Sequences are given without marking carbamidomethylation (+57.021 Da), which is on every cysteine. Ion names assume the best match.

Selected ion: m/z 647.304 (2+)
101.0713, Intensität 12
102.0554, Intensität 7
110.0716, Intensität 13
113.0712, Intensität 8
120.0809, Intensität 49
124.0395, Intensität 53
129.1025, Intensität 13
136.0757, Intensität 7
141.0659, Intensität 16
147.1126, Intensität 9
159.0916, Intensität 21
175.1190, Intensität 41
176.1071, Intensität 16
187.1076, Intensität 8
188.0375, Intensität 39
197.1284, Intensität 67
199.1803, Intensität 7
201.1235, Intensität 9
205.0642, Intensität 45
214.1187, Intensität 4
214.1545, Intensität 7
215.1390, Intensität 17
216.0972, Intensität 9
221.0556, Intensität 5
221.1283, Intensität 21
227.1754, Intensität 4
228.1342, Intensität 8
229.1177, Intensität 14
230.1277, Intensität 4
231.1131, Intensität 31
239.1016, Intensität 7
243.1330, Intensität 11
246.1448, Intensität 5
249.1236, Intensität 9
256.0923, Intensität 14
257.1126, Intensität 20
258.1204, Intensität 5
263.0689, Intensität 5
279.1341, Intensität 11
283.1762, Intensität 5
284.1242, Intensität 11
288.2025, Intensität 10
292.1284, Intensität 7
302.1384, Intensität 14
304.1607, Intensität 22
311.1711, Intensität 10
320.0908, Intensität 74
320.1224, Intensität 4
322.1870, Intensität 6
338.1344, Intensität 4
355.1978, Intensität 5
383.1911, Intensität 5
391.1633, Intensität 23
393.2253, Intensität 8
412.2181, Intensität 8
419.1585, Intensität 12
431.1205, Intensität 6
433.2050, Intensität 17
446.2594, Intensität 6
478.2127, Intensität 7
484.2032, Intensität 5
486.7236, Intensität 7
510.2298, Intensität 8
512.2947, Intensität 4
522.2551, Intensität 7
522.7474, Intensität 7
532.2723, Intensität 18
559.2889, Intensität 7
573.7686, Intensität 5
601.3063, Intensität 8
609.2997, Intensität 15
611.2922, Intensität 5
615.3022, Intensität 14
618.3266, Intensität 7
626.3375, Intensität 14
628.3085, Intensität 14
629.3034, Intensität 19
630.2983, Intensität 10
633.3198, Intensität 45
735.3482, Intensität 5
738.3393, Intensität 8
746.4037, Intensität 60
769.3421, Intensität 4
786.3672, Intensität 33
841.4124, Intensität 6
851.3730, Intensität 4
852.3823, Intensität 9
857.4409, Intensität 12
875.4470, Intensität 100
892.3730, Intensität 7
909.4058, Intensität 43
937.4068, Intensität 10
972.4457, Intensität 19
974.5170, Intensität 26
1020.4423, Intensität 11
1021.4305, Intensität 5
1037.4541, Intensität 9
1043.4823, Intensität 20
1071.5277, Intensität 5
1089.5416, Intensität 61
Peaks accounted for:
y1: 175.12
y2: 304.16
y3: 433.21
y4: 532.27
y5: 633.32
y6: 746.40
y7: 875.45
y8: 974.52
y9: 1089.54
b2: 205.06
b3: 320.09
b4: 419.16
y7-H2O: 857.44
y9-H2O: 1071.53
b2-CH4SO: 141.07
b3-CH4SO: 256.09
b5-CH4SO: 484.20
a4: 391.16
prec-CH4SO^2+: 615.30
imm(E): 102.06
Likeliest peptide: GM(ox)DVELTVEER
ID confidence: almost certain
Runners-up: none
Molecular formula: C52H88N14O22S; Monoisotopic mass: 1292.5918 Da; Cleavages seen: 9 of 10; Neutral mass: 1292.593 Da
Likely co-fragmented peptide: FTAWCNSHLR/2 at m/z 646.30, with b2 249.12, y2 288.20, y4 512.29, y5 626.34, y6 786.37, y7 972.45, y8 1043.48

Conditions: The sample analysed here came from Homo sapiens. The sample: run type: fraction series; strain: Hep3B; material: cells; health: hepatocellular carcinoma; method: Q Exactive, data-dependent LC-MS/MS; fraction: fraction 14. Ion dissociation was performed by HCD.